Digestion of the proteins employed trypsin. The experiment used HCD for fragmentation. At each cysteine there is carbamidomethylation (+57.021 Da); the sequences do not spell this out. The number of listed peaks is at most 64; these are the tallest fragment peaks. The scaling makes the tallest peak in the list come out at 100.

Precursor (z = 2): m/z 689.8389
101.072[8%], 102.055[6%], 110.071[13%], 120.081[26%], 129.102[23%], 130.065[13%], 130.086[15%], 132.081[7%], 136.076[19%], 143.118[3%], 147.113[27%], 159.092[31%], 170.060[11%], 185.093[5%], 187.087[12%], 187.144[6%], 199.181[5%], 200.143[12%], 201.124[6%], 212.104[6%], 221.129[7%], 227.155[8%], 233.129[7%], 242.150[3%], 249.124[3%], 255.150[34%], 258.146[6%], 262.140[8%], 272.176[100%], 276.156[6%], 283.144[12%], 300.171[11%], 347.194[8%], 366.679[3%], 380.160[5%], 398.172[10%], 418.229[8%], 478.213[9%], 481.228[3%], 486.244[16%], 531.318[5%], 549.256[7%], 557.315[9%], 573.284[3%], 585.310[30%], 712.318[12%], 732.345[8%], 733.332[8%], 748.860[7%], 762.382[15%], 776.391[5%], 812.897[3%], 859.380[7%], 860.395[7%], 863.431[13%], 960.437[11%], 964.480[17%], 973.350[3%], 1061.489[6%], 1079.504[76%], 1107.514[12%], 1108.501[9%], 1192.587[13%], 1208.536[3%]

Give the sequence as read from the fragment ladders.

A precursor at m/z 689.8389 with charge 2+ means a neutral mass of 1377.663 Da.

y ions: C-terminus first, starting mass water plus a proton (19.018):
y1 147.113: +128.095 = K
y2 276.156: +129.043 = E
y3 347.194: +71.038 = A
y4 418.229: +71.035 = A
y5 531.318: +113.089 = L/I
y7 762.382: +231.064 = perhaps A + C(+57.02) (order unknown)
y8 863.431: +101.049 = T
y9 964.480: +101.049 = T
y10 1079.504: +115.024 = D
y11 1192.587: +113.083 = L/I
End of the y ladder to MH+: 186.08 = W

These steps get as far as WLDTT<gap 231.064>LAAEK, leaving the gaps open. Mass does not tell L from I, so L stands for either.

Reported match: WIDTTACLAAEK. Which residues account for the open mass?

231.064 = AC[+57.0215] (calculated 231.068)
Its calculated mass is 1377.660 Da, and the precursor gives 1377.663.

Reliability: 0.99
Fragment matches:
ion	m/z
a2	272.18
y10	1079.50
immonium W	159.09
y1	147.11
y1-H2O	129.10
y9	964.48
y7	762.38
y1-NH3	130.09
y11	1192.59
y8	863.43
b2	300.17
y3	347.19
y4	418.23
y2	276.16
immonium E	102.06
y10-H2O	1061.49
y2-H2O	258.15
y5	531.32